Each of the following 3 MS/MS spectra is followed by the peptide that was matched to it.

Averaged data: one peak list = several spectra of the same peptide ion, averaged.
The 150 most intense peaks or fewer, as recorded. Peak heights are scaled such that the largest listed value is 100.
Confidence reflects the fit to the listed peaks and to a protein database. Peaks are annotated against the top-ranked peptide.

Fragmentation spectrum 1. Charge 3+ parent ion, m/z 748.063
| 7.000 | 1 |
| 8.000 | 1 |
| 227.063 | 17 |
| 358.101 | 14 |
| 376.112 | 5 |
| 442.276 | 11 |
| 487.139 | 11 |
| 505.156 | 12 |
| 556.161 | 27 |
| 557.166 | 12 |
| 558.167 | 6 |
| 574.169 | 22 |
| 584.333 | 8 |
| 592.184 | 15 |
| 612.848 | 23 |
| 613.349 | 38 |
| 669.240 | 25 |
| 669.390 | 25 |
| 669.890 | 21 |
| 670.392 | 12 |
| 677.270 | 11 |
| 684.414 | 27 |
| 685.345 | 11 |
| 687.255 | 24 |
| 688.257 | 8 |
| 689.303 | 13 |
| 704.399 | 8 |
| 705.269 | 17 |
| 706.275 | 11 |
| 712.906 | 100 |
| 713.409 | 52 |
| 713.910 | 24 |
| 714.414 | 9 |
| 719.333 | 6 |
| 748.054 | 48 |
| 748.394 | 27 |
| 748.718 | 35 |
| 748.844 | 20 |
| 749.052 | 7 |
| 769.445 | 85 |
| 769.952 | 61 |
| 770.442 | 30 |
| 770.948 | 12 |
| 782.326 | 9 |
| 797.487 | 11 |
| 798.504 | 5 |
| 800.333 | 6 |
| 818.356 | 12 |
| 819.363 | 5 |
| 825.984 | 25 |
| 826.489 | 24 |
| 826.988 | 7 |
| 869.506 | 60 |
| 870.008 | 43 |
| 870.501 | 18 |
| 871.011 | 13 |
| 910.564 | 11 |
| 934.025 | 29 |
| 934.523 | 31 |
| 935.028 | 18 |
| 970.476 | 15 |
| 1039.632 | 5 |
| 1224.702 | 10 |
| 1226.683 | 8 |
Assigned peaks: 442.276 -> y4; 684.414 -> y6 +NK; 797.487 -> y7 +L; 910.564 -> y8 +L; 1039.632 -> y9 +E; 584.333 -> y10++ +Q; 1224.702 -> y11 +G; 612.848 -> y11++; 669.390 -> y12++ +I; 712.906 -> y13++ +S; 769.445 -> y14++ +I; 825.984 -> y15++ +L; 869.506 -> y16++ +S; 934.025 -> y17++ +E; 376.112 -> b3 +EN[Deamidated]M; 505.156 -> b4 +E; 592.184 -> b5 +S; 705.269 -> b6 +L; 818.356 -> b7 +I; 704.399 -> y13-NH3++; 227.063 -> b2-H2O; 358.101 -> b3-H2O; 487.139 -> b4-H2O; 574.169 -> b5-H2O; 687.255 -> b6-H2O; 800.333 -> b7-H2O; 677.270 -> a6; 748.054 -> precursor+++; 669.890 -> y12++ isotope; 670.392 -> y12++ 2nd isotope; 688.257 -> b6-H2O isotope; 706.275 -> b6 isotope; 713.409 -> y13++ isotope; 713.910 -> y13++ 2nd isotope; 714.414 -> y13++ 3rd isotope; 748.394 -> precursor+++ isotope; 748.718 -> precursor+++ 2nd isotope; 749.052 -> precursor+++ 3rd isotope; 769.952 -> y14++ isotope; 770.442 -> y14++ 2nd isotope; 770.948 -> y14++ 3rd isotope; 819.363 -> b7 isotope; 826.489 -> y15++ isotope; 826.988 -> y15++ 2nd isotope; 870.008 -> y16++ isotope; 870.501 -> y16++ 2nd isotope; 871.011 -> y16++ 3rd isotope; 934.523 -> y17++ isotope; 935.028 -> y17++ 2nd isotope
ID: EN[Deamidated]MESLISIGQELLNKPVAR, 99%
Bonds covered: 13 of 19

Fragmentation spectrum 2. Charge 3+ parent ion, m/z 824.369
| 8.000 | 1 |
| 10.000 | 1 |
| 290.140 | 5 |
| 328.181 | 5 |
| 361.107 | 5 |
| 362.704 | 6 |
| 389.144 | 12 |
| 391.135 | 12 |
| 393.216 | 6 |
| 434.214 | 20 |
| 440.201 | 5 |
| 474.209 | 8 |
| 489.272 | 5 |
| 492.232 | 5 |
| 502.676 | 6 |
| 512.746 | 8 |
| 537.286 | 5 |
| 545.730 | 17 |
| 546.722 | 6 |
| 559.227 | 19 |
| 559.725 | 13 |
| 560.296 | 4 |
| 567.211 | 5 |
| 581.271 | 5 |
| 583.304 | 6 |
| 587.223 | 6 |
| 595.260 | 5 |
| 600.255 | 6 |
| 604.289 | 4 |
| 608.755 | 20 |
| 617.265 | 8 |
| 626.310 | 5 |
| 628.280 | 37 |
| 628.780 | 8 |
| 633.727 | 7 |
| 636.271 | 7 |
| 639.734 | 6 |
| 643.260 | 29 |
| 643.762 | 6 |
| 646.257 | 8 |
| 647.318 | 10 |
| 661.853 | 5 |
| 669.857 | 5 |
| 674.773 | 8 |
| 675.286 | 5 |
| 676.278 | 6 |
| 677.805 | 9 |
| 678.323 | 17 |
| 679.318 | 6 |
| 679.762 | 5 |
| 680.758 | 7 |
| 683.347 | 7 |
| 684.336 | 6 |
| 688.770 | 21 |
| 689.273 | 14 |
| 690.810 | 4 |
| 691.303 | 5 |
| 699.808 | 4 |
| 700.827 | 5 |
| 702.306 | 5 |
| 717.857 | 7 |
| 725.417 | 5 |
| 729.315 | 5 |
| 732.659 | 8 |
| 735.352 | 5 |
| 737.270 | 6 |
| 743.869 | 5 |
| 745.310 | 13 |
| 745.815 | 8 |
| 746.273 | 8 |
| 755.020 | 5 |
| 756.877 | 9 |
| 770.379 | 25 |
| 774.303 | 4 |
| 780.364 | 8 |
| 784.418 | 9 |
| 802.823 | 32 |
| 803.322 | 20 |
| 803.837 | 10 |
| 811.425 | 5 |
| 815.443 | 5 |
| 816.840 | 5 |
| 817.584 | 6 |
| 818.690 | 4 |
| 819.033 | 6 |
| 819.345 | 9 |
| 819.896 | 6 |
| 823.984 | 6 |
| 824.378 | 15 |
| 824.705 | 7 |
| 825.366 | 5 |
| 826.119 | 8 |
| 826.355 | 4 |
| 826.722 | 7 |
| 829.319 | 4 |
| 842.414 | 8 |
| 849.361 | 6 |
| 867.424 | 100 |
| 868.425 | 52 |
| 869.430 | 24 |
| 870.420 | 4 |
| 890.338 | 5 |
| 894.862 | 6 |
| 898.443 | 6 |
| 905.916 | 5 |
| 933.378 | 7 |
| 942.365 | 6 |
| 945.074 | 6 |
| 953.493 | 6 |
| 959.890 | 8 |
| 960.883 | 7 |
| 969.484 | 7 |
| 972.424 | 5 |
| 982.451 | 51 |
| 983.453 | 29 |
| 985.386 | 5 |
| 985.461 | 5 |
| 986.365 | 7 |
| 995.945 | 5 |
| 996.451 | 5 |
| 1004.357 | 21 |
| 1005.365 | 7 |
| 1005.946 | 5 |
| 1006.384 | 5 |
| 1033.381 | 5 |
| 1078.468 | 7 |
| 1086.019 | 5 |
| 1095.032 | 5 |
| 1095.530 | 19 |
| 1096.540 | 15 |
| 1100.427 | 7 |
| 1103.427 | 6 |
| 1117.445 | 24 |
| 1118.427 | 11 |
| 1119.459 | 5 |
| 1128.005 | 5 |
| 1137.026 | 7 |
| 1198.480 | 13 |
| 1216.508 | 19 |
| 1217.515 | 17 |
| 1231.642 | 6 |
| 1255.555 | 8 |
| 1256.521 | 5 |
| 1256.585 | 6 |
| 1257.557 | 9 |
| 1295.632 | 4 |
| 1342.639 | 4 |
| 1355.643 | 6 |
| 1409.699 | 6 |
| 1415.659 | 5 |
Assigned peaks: 290.140 -> y2 +DR; 683.347 -> y5 +FFV; 770.379 -> y6 +S; 867.424 -> y7 +P; 434.214 -> y7++; 982.451 -> y8 +D; 1095.530 -> y9 +L; 1255.555 -> y10 +C[Carbamidomethyl]; 628.280 -> y10++; 677.805 -> y11++ +V; 774.303 -> b6; 1004.357 -> b8 +DD; 502.676 -> b8++; 1117.445 -> b9 +I; 559.227 -> b9++; 1216.508 -> b10 +V; 608.755 -> b10++; 688.770 -> b11++ +C[Carbamidomethyl]; 745.310 -> b12++ +L; 802.823 -> b13++ +D; 894.862 -> b15++ +PS; 1100.427 -> b9-NH3; 1198.480 -> b10-H2O; 679.762 -> b11-H2O++; 959.890 -> b16-NH3++; 818.690 -> precursor-NH3+++; 328.181 -> int. DIV; 389.144 -> int. C[Carbamidomethyl]LD; 559.725 -> b9++ isotope; 628.780 -> y10++ isotope; 689.273 -> b11++ isotope; 745.815 -> b12++ isotope; 803.322 -> b13++ isotope; 803.837 -> b13++ 2nd isotope; 819.033 -> precursor-NH3+++ isotope; 868.425 -> y7 isotope; 869.430 -> y7 2nd isotope; 870.420 -> y7 3rd isotope; 983.453 -> y8 isotope; 1005.365 -> b8 isotope; 1006.384 -> b8 2nd isotope; 1096.540 -> y9 isotope; 1217.515 -> b10 isotope
ID: EEKEEEDDIVC[Carbamidomethyl]LDPSFFVDR, 90%
Bonds covered: 10 of 19

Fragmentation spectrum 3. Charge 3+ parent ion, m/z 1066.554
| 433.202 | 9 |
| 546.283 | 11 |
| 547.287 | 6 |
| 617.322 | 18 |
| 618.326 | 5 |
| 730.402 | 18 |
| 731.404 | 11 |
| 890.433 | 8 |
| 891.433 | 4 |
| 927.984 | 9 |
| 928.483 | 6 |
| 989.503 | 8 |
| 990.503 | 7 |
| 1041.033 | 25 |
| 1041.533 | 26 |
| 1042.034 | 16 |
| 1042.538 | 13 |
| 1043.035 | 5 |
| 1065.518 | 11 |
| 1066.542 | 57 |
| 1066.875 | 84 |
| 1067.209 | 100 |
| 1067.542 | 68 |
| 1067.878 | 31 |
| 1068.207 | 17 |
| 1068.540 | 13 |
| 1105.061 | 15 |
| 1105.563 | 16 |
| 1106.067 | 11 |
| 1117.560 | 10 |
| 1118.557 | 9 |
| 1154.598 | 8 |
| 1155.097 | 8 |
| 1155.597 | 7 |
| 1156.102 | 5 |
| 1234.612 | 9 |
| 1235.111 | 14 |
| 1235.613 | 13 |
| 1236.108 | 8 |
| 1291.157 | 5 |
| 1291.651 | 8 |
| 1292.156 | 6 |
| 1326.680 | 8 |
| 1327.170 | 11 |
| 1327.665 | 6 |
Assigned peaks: 927.984 -> y16++; 1041.033 -> y18++ +PE; 1105.061 -> y19++ +Q; 1154.598 -> y20++ +V; 1234.612 -> y21++ +C[Carbamidomethyl]; 1291.157 -> y22++ +L; 1326.680 -> y23++ +A; 433.202 -> b4; 546.283 -> b5 +L; 617.322 -> b6 +A; 730.402 -> b7 +L; 890.433 -> b8 +C[Carbamidomethyl]; 989.503 -> b9 +V; 1117.560 -> b10 +Q; 1066.542 -> precursor+++; 547.287 -> b5 isotope; 618.326 -> b6 isotope; 731.404 -> b7 isotope; 891.433 -> b8 isotope; 928.483 -> y16++ isotope; 990.503 -> b9 isotope; 1041.533 -> y18++ isotope; 1042.034 -> y18++ 2nd isotope; 1042.538 -> y18++ 3rd isotope; 1066.875 -> precursor+++ isotope; 1067.209 -> precursor+++ 2nd isotope; 1067.542 -> precursor+++ 3rd isotope; 1105.563 -> y19++ isotope; 1106.067 -> y19++ 2nd isotope; 1118.557 -> b10 isotope; 1155.097 -> y20++ isotope; 1155.597 -> y20++ 2nd isotope; 1156.102 -> y20++ 3rd isotope; 1235.111 -> y21++ isotope; 1235.613 -> y21++ 2nd isotope; 1236.108 -> y21++ 3rd isotope; 1291.651 -> y22++ isotope; 1292.156 -> y22++ 2nd isotope; 1327.170 -> y23++ isotope; 1327.665 -> y23++ 2nd isotope
ID: FADVLALC[Carbamidomethyl]VQPEPEFRPPMSEVVQALVR, 90%
Bonds covered: 8 of 27

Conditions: Sample origin: Zea mays. Fragment ions were generated by CID.